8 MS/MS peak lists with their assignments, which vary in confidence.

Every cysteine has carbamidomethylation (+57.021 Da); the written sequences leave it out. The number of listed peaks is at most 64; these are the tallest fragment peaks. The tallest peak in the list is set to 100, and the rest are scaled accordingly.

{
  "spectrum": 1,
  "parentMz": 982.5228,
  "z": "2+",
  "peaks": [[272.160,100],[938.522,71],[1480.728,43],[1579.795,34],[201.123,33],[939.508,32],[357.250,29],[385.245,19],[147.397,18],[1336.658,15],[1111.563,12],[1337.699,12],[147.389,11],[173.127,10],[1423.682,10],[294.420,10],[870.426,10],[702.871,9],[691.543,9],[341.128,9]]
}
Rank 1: TVAIVGSGPAGLACAHQLNK 0.90
PTMs: only the fixed ones; Precursor mass error: +0.1 ppm; Matched intensity: 58%; Order not shown by the fragments: T1-V2, G6-A10, G11-A13, C14-K20
Ion assignments: 173.127: a2; 201.123: b2; 272.160: b3; 357.250: a4; 385.245: b4; 870.426: y7; 1111.563: y10; 1480.728: y15; 1579.795: y16

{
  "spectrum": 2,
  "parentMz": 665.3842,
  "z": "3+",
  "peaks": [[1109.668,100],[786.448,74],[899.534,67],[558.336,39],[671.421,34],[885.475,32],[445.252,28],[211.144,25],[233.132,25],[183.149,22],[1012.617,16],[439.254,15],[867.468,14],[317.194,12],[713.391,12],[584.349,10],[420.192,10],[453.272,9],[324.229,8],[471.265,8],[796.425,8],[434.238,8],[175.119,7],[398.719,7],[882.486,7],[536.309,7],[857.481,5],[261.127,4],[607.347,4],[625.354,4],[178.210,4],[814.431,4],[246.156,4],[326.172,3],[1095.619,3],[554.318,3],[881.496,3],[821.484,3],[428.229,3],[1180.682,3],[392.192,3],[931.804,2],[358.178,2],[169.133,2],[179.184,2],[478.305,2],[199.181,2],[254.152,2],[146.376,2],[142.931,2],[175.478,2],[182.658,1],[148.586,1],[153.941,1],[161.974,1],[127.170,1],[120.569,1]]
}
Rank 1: M(ox)LPLLETAPLLDLLQAAR 0.99
PTMs: oxidation on M1; Precursor mass error: +1.3 ppm; Matched intensity: 87%; Order not shown by the fragments: M1-L2
Ion assignments: 175.119: y1; 183.149: internal LP-CO; 211.144: internal LP; 233.132: a2; 246.156: y2; 261.127: b2; 317.194: y3; 324.229: internal LPL; 358.178: b3; 428.229: y4-NH3; 439.254: internal PLLD; 445.252: y4; 453.272: internal PLLE; 471.265: b4; 554.318: internal PLLET; 558.336: y5; 584.349: b5; 625.354: internal PLLETA; 671.421: y6; 713.391: b6; 786.448: y7; 796.425: b7-H2O; 814.431: b7; 857.481: a8; 867.468: b8-H2O; 885.475: b8; 899.534: y8; 1012.617: y9; 1095.619: b10; 1109.668: y10

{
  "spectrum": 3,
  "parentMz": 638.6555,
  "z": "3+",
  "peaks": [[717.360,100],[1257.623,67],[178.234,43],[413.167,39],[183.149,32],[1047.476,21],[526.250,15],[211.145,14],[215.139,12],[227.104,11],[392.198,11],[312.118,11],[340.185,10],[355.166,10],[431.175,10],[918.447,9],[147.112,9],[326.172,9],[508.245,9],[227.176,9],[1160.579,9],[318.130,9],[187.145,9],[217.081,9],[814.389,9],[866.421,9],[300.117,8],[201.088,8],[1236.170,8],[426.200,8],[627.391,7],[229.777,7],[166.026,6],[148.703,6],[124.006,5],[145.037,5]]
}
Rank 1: (ac)-ASETLIPLESNPEVMNK 0.99
PTMs: acetylation on the N-terminus; Precursor mass error: -0.3 ppm; Matched intensity: 77%; Order not shown by the fragments: A1-S2, E3-T4, S10-N11, P12-V14, M15-N16
Ion assignments: 147.112: y1; 183.149: internal IP-CO; 187.145: internal TL-CO; 201.088: b2; 211.145: internal IP; 215.139: internal TL; 217.081: internal SE; 227.104: internal PE; 227.176: internal LI; 312.118: b3-H2O; 318.130: internal SET; 326.172: internal PEV; 340.185: internal PLE; 392.198: y3; 413.167: b4-H2O; 431.175: b4; 526.250: b5-H2O; 717.360: y6; 814.389: y7-NH3; 918.447: y8; 1047.476: y9; 1160.579: y10; 1257.623: y11

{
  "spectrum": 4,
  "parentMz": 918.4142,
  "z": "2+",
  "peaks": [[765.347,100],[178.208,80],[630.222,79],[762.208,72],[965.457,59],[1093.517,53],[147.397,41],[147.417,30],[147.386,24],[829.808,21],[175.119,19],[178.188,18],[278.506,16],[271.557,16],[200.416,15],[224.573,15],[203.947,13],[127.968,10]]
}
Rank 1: (pyro)-QGAENM(ox)IQSISSSNQSR 0.90
PTMs: cyclisation to pyroglutamate on the N-terminus and oxidation on M6; Precursor mass error: +1.2 ppm; Matched intensity: 45%; Order not shown by the fragments: Q1-M6, S9-I10, S11-S16
Ion assignments: 175.119: y1; 630.222: b6; 765.347: y7; 965.457: y9; 1093.517: y10

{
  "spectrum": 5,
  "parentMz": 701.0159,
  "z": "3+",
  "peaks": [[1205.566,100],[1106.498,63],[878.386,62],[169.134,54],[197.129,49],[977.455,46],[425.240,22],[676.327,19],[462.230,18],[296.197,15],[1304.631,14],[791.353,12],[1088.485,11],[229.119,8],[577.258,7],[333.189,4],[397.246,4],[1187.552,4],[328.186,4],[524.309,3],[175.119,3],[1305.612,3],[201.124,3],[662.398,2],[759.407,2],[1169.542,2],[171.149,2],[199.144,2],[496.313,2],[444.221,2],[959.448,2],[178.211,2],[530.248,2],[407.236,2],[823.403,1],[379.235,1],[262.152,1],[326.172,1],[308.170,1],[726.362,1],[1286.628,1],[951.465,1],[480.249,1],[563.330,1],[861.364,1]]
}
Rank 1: VHAVVGVLGDDTDPM(ox)VSVM(ox)K 0.90
PTMs: oxidation on M15 and oxidation on M19; Precursor mass error: +1.3 ppm; Matched intensity: 2%; Order not shown by the fragments: V1-A3, V5-G6, L8-D13, P14-V16, S17-K20
Ion assignments: 308.170: b3; 379.235: b8-H2O²⁺; 407.236: b4; 480.249: y4; 563.330: b6; 662.398: b7; 759.407: y7-CH4SO; 823.403: y7

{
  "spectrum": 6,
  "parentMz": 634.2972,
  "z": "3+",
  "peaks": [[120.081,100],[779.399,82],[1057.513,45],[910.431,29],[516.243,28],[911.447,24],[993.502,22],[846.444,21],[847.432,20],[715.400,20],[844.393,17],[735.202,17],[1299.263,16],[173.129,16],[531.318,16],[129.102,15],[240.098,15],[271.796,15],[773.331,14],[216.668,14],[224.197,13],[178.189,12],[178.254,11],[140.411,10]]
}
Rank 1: NSTNVEQAFMTM(ox)AAEIK 0.90
PTMs: oxidation on M12; Precursor mass error: -0.5 ppm; Matched intensity: 65%; Order not shown by the fragments: N1-V5, E6-Q7, T11-M12, A13-K17
Ion assignments: 120.081: immonium F; 129.102: y1-H2O; 516.243: b5; 531.318: y5; 715.400: y7-CH4SO; 773.331: b7; 779.399: y7; 844.393: b8; 846.444: y8-CH4SO; 910.431: y8; 1057.513: y9

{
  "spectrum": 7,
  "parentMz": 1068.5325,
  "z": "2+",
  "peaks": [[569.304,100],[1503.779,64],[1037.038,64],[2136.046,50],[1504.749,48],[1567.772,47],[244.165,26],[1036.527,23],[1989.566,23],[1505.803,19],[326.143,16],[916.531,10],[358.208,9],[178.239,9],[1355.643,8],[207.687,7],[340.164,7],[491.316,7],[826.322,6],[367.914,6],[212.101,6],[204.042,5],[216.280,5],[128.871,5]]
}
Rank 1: YPLAVRPFYTM(ox)PDPNNPK 0.60; something else 0.40
Ion assignments: 244.165: y2; 326.143: internal PNN; 358.208: y3; 569.304: y5; 1036.527: p-CH4SO²⁺; 1567.772: b13; 2136.046: p

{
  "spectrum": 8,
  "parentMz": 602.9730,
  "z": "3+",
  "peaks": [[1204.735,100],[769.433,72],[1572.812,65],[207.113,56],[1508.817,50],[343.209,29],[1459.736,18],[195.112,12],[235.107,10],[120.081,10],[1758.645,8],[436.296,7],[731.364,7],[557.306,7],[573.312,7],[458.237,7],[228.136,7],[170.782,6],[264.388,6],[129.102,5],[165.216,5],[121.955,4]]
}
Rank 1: SFLDM(ox)ERELLVDAPR 0.90
PTMs: oxidation on M5; Precursor mass error: -0.6 ppm; Matched intensity: 51%; Order not shown by the fragments: S1-F2, D4-L10, A13-R15
Ion assignments: 120.081: immonium F; 207.113: a2; 235.107: b2; 343.209: y3; 458.237: y4; 557.306: y5; 1459.736: y12; 1508.817: y13-CH4SO; 1572.812: y13

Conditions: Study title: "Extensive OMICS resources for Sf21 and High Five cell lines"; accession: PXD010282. Organisms in this study: Spodoptera frugiperda and Trichoplusia ni. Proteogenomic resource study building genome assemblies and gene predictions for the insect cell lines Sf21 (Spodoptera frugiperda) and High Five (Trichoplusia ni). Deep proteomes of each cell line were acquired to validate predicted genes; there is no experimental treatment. The peptides come from proteins digested with trypsin. Processing: isotope clusters collapsed and converted to charge 1; other peaks left as measured.